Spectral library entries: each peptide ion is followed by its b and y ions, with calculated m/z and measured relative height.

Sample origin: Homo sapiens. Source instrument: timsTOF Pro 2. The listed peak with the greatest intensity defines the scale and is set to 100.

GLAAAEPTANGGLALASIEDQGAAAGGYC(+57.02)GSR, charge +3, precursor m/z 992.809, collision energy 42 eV
384.224: 100 b(5)
479.203: 73 y(4)
513.267: 39 b(6)
699.288: 55 y(6)
756.309: 41 y(7)
756.331: 25 y(15)^2
782.404: 33 b(9)
827.346: 46 y(8)
835.365: 53 y(17)^2
898.384: 11 y(9)
1026.442: 36 y(11)
1598.686: 23 y(16)

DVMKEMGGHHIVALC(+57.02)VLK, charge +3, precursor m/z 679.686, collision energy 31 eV
215.103: 8 b(2)
260.152: 29 y(4)^2
260.197: 17 y(2)
493.215: 44 b(9)^2
519.296: 7 y(4)
526.818: 28 y(9)^2
561.745: 100 b(10)^2
595.347: 36 y(10)^2
603.281: 38 b(5)
618.287: 74 b(11)^2
623.858: 36 y(11)^2
632.380: 30 y(5)
652.369: 17 y(12)^2
667.821: 15 b(12)^2
703.339: 40 b(13)^2
703.417: 32 y(6)
717.889: 15 y(13)^2
734.321: 11 b(6)
759.881: 36 b(14)^2
782.410: 28 y(14)^2
802.486: 87 y(7)
839.897: 7 b(15)^2
846.458: 19 y(15)^2
848.364: 26 b(8)
889.431: 42 b(16)^2
911.978: 10 y(16)^2
915.570: 60 y(8)
945.973: 65 b(17)^2
985.423: 32 b(9)
1052.629: 24 y(9)
1235.566: 9 b(11)
1246.709: 15 y(11)
1334.634: 17 b(12)

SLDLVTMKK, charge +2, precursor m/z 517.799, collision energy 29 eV
275.208: 53 y(2)
316.150: 100 b(3)
406.248: 45 y(3)
429.234: 34 b(4)
507.296: 68 y(4)
606.364: 43 y(5)
719.448: 12 y(6)
834.475: 69 y(7)

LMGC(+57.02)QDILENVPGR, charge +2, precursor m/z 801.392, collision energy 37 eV
329.193: 100 y(3)
428.262: 54 y(4)
462.184: 48 b(4)
542.305: 16 y(5)
671.347: 39 y(6)
705.269: 31 b(6)
784.431: 39 y(7)
818.354: 9 b(7)
931.438: 16 b(8)
1012.542: 17 y(9)
1140.601: 35 y(10)
1174.523: 44 b(10)
1273.592: 7 b(11)
1357.653: 44 y(12)

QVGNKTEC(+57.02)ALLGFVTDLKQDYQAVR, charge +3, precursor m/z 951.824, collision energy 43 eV
345.224: 39 y(3)
473.283: 83 y(4)
628.341: 20 b(6)
668.846: 66 y(11)^2
759.393: 39 b(14)^2
1113.565: 95 y(19)^2
1164.089: 47 y(20)^2
1336.686: 100 y(11)
1639.844: 37 y(14)

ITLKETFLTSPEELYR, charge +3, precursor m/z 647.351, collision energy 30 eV
338.182: 43 y(2)
403.706: 92 y(6)^2
447.222: 100 y(7)^2
451.266: 26 y(3)
456.318: 21 b(4)
524.308: 47 b(9)^2
580.309: 59 y(4)
585.361: 42 b(5)
686.408: 23 b(6)
709.352: 61 y(5)
806.404: 75 y(6)
833.477: 26 b(7)
893.436: 53 y(7)
946.561: 32 b(8)
994.484: 51 y(8)
1047.609: 51 b(9)
1134.641: 10 b(10)

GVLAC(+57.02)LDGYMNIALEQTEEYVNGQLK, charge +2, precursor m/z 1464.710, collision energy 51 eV
388.255: 89 y(3)
729.360: 41 b(7)
1079.537: 37 y(9)
1180.584: 41 y(10)
1437.686: 81 y(12)
1491.733: 100 b(14)
1621.807: 78 y(14)

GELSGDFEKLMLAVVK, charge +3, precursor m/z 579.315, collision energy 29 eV
187.071: 66 b(2)
300.155: 27 b(3)
345.250: 52 y(3)
416.287: 67 y(4)
515.820: 19 y(9)^2
529.371: 36 y(5)
589.354: 23 y(10)^2
646.868: 9 y(11)^2
660.411: 92 y(6)
675.378: 100 y(12)^2
706.304: 26 b(7)
718.895: 64 y(13)^2
773.495: 13 y(7)
775.437: 9 y(14)^2
901.590: 45 y(8)
1030.633: 23 y(9)
1076.526: 23 b(10)
1177.701: 19 y(10)

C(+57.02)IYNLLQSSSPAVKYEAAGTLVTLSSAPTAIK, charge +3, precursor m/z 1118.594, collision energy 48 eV
432.282: 59 y(4)
437.185: 63 b(3)
529.334: 26 y(5)
551.228: 81 b(4)
600.372: 58 y(6)
664.312: 74 b(5)
687.404: 99 y(7)
774.436: 13 y(8)
777.396: 42 b(6)
887.520: 90 y(9)
905.455: 18 b(7)
961.036: 40 y(19)^2
988.567: 35 y(10)
992.487: 62 b(8)
1077.530: 69 b(20)^2
1087.636: 26 y(11)
1094.615: 15 y(22)^2
1134.073: 100 b(21)^2
1138.131: 33 y(23)^2
1166.551: 17 b(10)
1183.607: 28 b(22)^2
1200.720: 60 y(12)
1225.163: 74 y(25)^2
1289.192: 17 y(26)^2
1290.672: 63 b(24)^2
1301.767: 46 y(13)
1334.641: 54 b(12)
1345.734: 14 y(27)^2
1358.789: 81 y(14)
1402.276: 40 y(28)^2
1413.223: 63 b(27)^2
1429.826: 13 y(15)
1459.298: 68 y(29)^2
1461.750: 29 b(28)^2
1629.906: 26 y(17)